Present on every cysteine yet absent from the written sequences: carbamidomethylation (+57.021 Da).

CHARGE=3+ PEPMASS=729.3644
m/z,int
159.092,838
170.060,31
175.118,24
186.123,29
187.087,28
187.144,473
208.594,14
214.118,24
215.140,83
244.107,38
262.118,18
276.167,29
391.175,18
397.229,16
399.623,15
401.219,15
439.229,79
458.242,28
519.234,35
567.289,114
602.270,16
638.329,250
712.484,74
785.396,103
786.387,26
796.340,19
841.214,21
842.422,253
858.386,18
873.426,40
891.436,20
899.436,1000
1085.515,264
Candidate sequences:
1) TIWGFQTGPLWGGFAQYTR 99%
Modified residues: none
Elemental formula: C105H144N26O26
Theoretical neutral mass: 2185.0745 Da
Intensity explained: 92%
From protein: Putative NAD-dependent alcohol dehydrogenase (adh4, A0A060HUC6)
Protein positions: 112-130
Precursor neutral mass: 2185.071 Da
Ions assigned: 159.092 is imm W, 175.118 is y1, 187.144 is a2, 215.140 is b2, 244.107 is internal-WG, 262.118 is internal-GGF, 276.167 is y2, 391.175 is internal-WGF, 401.219 is b3, 439.229 is y3, 458.242 is b4, 519.234 is internal-WGFQ, 567.289 is y4, 638.329 is y5, 785.396 is y6, 842.422 is y7, 873.426 is b8-H2O, 891.436 is b8, 899.436 is y8, 1085.515 is y9

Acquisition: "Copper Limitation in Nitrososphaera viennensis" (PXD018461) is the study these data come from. Sample source (organism): Nitrososphaera viennensis EN76. Sample conditions: strain: EN76; material: cells; treatment: copper limitation (TETA chelator); time: 13 days; extract: TRIzol protein extract. The peptides come from proteins digested with trypsin. Acquired on Q Exactive Plus. Note that fragments of known charge are reported as if singly charged.